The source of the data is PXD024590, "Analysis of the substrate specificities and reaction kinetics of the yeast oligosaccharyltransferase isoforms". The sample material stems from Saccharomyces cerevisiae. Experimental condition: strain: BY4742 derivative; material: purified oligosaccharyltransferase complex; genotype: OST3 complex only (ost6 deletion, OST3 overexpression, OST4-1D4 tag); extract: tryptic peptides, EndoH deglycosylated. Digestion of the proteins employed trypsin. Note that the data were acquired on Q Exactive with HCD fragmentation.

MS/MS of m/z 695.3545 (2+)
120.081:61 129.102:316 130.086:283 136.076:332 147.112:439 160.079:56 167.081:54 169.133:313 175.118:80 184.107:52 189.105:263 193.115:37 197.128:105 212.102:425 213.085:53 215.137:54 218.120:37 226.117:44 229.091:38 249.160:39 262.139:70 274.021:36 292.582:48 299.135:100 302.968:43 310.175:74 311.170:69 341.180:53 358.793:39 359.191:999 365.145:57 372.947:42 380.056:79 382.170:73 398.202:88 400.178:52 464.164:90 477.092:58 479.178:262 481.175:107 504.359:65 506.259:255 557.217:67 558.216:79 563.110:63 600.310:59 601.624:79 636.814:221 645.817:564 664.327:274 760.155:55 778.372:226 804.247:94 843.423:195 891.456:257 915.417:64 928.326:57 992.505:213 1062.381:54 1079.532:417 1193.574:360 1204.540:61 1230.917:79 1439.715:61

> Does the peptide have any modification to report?
None to report.

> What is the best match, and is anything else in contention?
* VPNSTLNGTFPDK, 0.99

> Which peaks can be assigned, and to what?
mz,ion
147.112,y1+
262.139,y2+
359.191,y3+
506.259,y4+
664.327,y6+
778.372,y7+
891.456,y8+
992.505,y9+
1079.532,y10+
1193.574,y11+
645.817,y12++
197.128,b2+
311.170,b3+
398.202,b4+
129.102,y1-H2O+
130.086,y1-NH3+
341.180,y3-H2O+
636.814,y12-H2O++
169.133,a2+
184.107,int. PN-CO
212.102,int. PN
213.085,int. PD
215.137,int. TL
299.135,int. PNS
120.081,imm. F